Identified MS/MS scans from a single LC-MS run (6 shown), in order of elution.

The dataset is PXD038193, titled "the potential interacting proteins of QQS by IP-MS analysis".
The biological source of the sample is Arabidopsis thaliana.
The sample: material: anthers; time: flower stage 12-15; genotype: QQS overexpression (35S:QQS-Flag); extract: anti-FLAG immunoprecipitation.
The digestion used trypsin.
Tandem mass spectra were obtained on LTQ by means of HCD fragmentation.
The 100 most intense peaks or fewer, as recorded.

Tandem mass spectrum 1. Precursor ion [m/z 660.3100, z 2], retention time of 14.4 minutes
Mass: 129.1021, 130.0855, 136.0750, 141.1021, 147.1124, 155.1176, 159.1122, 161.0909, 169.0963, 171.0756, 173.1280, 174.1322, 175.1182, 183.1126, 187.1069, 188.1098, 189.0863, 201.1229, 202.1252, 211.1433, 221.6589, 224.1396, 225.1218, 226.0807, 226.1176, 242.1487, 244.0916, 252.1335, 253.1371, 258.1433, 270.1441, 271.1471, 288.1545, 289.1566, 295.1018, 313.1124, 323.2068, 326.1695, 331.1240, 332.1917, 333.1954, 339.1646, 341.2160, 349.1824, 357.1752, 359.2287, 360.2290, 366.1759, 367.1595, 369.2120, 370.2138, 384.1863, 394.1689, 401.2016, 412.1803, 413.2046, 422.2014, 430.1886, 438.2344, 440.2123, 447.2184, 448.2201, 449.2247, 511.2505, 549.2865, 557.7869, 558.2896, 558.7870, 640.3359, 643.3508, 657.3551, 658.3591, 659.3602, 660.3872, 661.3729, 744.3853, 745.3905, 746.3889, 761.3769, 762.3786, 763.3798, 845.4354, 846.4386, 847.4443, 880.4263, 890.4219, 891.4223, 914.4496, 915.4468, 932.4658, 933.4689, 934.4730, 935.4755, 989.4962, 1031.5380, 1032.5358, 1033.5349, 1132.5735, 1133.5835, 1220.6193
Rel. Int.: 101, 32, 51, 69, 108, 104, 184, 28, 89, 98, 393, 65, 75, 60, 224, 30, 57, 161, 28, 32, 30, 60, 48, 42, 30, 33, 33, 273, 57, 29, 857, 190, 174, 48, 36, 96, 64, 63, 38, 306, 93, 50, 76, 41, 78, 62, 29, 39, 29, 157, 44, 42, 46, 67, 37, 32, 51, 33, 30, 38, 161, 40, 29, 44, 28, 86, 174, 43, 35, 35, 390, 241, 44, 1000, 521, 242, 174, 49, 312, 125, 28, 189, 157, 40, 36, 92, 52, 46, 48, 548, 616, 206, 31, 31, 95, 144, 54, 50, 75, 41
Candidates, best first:
1) ENSVEPSLDSSR	probable
Protein: Uncharacterized protein At1g03900 (At1g03900, Q681Q7)
Matched peaks: 761.3769 y7, 762.3786 y7 M+1, 313.1124 b3-H2O, 890.4219 y8, 175.1182 y1, 891.4223 y8 M+1, 226.0807 b2-H2O, 349.1824 y3, 331.1240 b3, 412.1803 b4-H2O, 244.0916 b2, 430.1886 b4, 989.4962 y9, 763.3798 y7 M+2

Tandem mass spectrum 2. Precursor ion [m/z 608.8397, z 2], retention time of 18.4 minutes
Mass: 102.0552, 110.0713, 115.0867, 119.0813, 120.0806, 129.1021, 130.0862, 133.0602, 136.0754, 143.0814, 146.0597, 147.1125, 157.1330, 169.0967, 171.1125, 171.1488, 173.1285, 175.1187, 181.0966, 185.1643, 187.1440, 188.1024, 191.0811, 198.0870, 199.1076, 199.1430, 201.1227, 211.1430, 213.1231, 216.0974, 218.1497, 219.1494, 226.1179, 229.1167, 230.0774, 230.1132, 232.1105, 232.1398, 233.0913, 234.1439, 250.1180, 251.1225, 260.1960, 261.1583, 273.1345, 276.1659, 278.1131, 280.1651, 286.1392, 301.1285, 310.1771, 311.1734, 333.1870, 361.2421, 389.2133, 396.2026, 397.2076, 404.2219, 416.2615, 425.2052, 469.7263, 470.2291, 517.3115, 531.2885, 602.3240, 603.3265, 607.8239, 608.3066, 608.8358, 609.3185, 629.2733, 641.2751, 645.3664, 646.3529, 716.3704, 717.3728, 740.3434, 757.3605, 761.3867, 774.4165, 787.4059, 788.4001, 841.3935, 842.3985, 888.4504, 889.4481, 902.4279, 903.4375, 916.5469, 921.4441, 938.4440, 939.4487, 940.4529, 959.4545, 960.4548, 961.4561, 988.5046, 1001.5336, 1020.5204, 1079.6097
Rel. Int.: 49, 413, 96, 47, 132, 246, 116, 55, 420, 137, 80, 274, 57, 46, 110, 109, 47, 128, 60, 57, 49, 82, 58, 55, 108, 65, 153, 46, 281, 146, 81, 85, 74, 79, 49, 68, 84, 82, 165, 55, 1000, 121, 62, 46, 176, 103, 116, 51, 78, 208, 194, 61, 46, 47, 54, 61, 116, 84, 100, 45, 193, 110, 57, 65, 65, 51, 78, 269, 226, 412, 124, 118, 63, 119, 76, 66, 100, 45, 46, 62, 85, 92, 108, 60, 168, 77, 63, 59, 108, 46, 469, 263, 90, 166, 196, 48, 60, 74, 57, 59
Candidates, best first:
1) HYLQSAGVTIK	secure
Matched peaks: 136.0754 Imm-Y, 110.0713 Imm-H, 147.1125 y1, 129.1021 y1-H2O, 608.8358 precursor++, 301.1285 b2, 273.1345 a2, 130.0862 y1-NH3, 916.5469 y9, 260.1960 y2, 396.2026 b3-H2O, 1079.6097 y10, 361.2421 y3, 757.3605 b7
Another precursor seems to contribute: NYPTVSEDYK/2 at m/z 608.28, with 278.1131 b2, 310.1771 y2, 425.2052 y3, 641.2751 y5, 740.3434 y6, 841.3935 y7, 938.4440 y8

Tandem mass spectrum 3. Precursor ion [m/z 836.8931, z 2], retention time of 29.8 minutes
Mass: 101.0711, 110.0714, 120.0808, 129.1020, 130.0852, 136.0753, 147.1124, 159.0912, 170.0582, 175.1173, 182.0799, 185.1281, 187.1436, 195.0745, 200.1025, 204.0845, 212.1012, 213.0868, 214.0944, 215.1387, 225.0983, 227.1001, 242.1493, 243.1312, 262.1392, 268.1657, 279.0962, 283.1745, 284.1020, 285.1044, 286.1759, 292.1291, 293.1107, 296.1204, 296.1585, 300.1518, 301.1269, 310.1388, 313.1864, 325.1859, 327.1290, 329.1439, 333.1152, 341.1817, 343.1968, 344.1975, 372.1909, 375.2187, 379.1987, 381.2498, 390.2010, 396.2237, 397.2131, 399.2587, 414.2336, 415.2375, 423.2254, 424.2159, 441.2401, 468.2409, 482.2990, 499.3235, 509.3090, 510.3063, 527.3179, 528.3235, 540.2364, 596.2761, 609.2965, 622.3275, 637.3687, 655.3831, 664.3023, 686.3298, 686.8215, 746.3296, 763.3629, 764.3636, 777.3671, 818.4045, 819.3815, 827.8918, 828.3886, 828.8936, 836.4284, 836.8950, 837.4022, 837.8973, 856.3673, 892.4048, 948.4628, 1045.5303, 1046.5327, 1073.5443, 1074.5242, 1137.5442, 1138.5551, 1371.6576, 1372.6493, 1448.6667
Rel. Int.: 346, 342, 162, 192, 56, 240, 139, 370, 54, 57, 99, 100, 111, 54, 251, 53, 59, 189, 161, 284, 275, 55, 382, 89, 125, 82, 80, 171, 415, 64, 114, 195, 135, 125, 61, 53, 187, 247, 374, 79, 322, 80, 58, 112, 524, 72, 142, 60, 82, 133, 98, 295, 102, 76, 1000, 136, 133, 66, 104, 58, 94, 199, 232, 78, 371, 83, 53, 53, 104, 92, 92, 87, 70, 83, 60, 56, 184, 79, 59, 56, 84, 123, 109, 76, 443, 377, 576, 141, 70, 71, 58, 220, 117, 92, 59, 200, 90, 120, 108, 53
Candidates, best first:
1) HSSVEQIDIC[Carbamidomethyl]EIDK	probable
Protein: Spermidine synthase 2 (SPDSYN2, O48661)
Matched peaks: 837.4022 precursor++ M+1, 836.8950 precursor++, 101.0711 Imm-Q, 110.0714 Imm-H, 225.0983 b2, 129.1020 y1-H2O, 763.3629 b7-H2O, 837.8973 precursor++ M+2, 147.1124 y1, 262.1392 y2, 827.8918 precursor-H2O++, 828.3886 precursor-H2O++ M+1, 764.3636 b7-H2O M+1, 828.8936 precursor-H2O++ M+2, 892.4048 y7, 664.3023 y5, 375.2187 y3, 777.3671 y6, 130.0852 y1-NH3, 540.2364 b5, 1448.6667 y12

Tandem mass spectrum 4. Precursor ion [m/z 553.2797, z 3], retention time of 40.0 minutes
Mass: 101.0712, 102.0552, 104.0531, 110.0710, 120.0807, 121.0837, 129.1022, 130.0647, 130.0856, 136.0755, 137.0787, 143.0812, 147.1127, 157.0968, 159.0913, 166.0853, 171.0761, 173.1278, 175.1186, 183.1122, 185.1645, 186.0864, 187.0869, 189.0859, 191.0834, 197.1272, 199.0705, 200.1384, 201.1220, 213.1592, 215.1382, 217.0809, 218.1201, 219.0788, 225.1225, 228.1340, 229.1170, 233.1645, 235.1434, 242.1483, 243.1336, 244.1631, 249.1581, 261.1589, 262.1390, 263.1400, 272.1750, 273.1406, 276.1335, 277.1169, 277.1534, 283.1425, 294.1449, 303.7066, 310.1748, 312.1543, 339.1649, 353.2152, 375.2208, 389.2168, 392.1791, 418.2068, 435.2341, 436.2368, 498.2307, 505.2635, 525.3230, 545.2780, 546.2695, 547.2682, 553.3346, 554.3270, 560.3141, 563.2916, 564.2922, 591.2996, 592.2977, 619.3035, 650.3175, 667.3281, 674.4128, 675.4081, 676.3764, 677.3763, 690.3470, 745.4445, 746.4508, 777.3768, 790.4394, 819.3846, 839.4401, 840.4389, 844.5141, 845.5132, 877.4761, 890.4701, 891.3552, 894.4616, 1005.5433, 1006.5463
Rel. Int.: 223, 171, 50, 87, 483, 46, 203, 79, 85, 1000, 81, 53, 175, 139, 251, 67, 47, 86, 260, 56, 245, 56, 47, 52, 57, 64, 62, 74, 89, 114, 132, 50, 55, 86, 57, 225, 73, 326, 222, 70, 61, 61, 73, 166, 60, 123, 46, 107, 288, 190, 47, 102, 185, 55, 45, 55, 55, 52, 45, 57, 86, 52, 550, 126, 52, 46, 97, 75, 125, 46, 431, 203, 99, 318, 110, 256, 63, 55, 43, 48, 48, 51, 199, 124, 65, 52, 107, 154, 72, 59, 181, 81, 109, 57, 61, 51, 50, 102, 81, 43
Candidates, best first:
1) YVELNAEYIQPYR	secure
Matched peaks: 136.0755 Imm-Y, 435.2341 y3, 563.2916 y4, 175.1186 y1, 101.0712 Imm-Q, 235.1434 a2, 676.3764 y5, 839.4401 y6, 102.0552 Imm-E, 436.2368 y3 M+1, 546.2695 y4-NH3, 677.3763 y5 M+1, 263.1400 b2, 564.2922 y4 M+1, 392.1791 b3, 137.0787 Imm-Y M+1, 840.4389 y6 M+1, 545.2780 y4-H2O, 690.3470 b6, 819.3846 b7, 619.3035 b5, 218.1201 y3++, 418.2068 y3-NH3, 547.2682 y4-NH3 M+1, 505.2635 b4

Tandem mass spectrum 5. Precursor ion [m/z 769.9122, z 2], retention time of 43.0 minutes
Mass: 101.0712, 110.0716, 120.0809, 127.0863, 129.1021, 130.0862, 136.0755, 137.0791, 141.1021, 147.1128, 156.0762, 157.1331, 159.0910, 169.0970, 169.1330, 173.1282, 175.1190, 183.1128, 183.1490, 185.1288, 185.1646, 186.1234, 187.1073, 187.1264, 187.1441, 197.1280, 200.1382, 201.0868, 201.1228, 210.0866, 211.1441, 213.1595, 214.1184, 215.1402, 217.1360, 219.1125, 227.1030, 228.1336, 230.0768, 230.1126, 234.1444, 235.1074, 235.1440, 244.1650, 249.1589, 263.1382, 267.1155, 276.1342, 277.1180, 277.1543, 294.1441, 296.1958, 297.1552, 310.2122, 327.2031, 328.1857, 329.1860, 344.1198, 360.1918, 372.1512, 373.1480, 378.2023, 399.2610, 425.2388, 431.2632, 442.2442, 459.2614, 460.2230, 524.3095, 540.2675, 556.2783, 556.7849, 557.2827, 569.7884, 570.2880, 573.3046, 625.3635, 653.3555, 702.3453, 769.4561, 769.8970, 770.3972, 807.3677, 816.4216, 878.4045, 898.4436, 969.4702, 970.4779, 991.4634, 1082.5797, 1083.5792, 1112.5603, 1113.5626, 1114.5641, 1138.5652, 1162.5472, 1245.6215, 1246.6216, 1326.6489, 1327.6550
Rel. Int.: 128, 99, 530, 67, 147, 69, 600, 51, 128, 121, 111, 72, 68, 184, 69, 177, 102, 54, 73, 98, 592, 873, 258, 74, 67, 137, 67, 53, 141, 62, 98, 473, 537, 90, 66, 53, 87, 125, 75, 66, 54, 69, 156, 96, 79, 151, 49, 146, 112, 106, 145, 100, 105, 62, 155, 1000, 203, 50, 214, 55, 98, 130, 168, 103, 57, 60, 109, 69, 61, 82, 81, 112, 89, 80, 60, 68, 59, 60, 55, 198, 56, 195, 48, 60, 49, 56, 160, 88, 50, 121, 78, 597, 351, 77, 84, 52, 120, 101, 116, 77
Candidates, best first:
1) LVDVPAQYIETYK	secure
Matched peaks: 328.1857 b3, 136.0755 Imm-Y, 1112.5603 y9, 185.1646 a2, 213.1595 b2, 1113.5626 y9 M+1, 329.1860 b3 M+1, 129.1021 y1-H2O, 101.0712 Imm-Q, 147.1128 y1, 1326.6489 y11, 556.7849 y9++, 297.1552 int. PAQ, 557.2827 y9++ M+1, 540.2675 y4, 1327.6550 y11 M+1, 1114.5641 y9 M+2, 130.0862 y1-NH3, 573.3046 int. PAQYI, 524.3095 b5, 653.3555 y5, 816.4216 y6, 702.3453 int. PAQYIE, 137.0791 Imm-Y M+1

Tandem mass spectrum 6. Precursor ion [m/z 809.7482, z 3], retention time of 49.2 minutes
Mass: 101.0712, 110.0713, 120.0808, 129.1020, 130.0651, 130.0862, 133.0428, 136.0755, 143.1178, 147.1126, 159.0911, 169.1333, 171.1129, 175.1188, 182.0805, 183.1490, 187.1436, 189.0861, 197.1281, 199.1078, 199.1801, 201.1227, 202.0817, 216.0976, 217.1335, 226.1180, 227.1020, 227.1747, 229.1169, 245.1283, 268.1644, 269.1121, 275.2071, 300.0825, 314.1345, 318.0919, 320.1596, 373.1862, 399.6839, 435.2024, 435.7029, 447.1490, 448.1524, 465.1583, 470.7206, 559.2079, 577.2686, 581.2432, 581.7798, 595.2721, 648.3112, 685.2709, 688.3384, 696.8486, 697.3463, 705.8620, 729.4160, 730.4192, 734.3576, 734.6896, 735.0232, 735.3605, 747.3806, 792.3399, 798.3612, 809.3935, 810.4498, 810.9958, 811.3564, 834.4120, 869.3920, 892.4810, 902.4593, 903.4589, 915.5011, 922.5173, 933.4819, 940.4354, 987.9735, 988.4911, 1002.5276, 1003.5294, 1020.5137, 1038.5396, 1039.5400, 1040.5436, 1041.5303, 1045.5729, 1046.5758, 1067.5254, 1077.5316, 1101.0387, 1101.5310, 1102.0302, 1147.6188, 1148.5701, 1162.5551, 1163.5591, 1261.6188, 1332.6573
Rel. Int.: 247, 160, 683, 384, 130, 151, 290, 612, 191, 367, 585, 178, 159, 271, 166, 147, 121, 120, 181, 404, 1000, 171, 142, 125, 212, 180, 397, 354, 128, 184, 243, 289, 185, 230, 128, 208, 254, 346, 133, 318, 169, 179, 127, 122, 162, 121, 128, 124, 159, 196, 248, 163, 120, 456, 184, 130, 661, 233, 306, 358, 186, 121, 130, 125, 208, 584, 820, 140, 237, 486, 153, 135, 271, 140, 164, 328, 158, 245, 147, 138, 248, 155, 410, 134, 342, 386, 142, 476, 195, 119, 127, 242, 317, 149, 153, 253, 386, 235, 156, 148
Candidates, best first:
1) LLPESANGELAAVC[Carbamidomethyl]SWPDEIKK	probable
Matched peaks: 199.1801 a2, 729.4160 y6, 159.0911 Imm-W, 1162.5551 y9, 129.1020 y1-H2O, 147.1126 y1, 734.6896 y20+++ M+1, 227.1747 b2, 1101.5310 y20++ M+1, 734.3576 y20+++, 133.0428 Imm-C(cam), 1148.5701 y21-H2O++, 1002.5276 y8, 1101.0387 y20++, 1163.5591 y9 M+1, 730.4192 y6 M+1, 735.0232 y20+++ M+2, 275.2071 y2, 915.5011 y7, 581.7798 y9++, 1261.6188 y10, 1003.5294 y8 M+1, 130.0862 y1-NH3, 1102.0302 y20++ M+2, 1332.6573 y11, 987.9735 y18++, 314.1345 int. PES, 735.3605 y20+++ M+3